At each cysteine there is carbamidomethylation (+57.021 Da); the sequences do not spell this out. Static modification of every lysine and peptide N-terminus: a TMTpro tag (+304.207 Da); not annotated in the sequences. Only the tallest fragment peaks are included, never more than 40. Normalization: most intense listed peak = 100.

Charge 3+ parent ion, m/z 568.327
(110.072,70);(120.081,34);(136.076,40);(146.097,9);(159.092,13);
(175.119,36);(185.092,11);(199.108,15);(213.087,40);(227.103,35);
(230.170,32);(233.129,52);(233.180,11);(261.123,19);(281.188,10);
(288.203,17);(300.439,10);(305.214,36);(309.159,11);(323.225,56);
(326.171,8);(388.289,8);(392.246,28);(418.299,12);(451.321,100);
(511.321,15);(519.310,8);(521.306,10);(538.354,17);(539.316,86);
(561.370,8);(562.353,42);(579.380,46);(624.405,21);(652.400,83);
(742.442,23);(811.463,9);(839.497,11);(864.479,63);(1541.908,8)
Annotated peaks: y(1) +K = 451.321, y(2) +Q = 579.380, y(3) +Y = 742.442, y(4) +P = 839.497, b(1) +S = 392.246, b(2) +F = 539.316, b(3) +L = 652.400, b(5) +PD = 864.479, y(2)-H2O = 561.370, y(2)-NH3 = 562.353, b(2)-H2O = 521.306, a(2) = 511.321, a(3) = 624.405, int(PD-CO) = 185.092, int(PD) = 213.087, int(PY-CO) = 233.129, int(PY) = 261.123, int(LPD) = 326.171, immonium F = 120.081, immonium Y = 136.076, intact tag = 305.214
Shortlist:
* SFLPDPYQK, 99%
PTMs: only the fixed ones
Share of listed intensity explained: 67%
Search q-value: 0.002
From protein: Prosaposin (PSAP, P07602)
Position in protein: 441-449

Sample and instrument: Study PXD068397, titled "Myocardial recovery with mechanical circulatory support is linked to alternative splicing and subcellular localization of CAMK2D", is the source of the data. Derived from Homo sapiens. The protease here was trypsin. Source instrument: Q Exactive HF-X. Note that fragments of known charge are reported as if singly charged.